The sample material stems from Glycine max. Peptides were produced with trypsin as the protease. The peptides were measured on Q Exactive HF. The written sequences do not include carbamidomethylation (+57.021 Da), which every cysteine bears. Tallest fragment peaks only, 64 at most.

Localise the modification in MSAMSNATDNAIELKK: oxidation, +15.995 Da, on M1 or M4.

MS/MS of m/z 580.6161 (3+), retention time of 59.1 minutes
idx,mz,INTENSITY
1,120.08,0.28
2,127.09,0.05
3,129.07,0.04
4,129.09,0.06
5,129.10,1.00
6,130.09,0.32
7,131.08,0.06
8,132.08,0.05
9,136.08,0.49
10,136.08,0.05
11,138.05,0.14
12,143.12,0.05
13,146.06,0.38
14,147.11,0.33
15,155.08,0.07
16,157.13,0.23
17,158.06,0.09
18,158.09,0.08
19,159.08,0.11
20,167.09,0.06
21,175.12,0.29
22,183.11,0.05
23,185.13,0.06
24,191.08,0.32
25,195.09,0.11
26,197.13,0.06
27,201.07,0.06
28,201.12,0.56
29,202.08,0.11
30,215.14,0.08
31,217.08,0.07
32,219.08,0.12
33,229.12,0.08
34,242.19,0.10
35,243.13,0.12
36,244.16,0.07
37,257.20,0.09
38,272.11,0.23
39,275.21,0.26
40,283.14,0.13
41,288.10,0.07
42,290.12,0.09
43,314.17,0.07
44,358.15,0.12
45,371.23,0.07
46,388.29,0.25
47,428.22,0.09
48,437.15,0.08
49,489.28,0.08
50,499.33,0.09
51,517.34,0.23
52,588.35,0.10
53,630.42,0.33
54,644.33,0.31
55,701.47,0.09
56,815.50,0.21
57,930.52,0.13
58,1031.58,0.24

M4 fits b2 at 219.08 and b3 at 290.12; the alternative, M1, fails to. The peptide is MSAM[+15.9949]SNATDNAIELKK, with the modification on M4.

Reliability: 99%
Labelled peaks: 129.10 y1-18, 130.09 y1-17, 147.11 y1, 191.08 a2, 201.07 b2-18, 219.08 b2, 257.20 y2-18, 272.11 b3-18, 275.21 y2, 290.12 b3, 371.23 internal-ELK, 388.29 y3, 437.15 b4, 499.33 y4-18, 517.34 y4, 630.42 y5, 815.50 y7, 930.52 y8, 1031.58 y9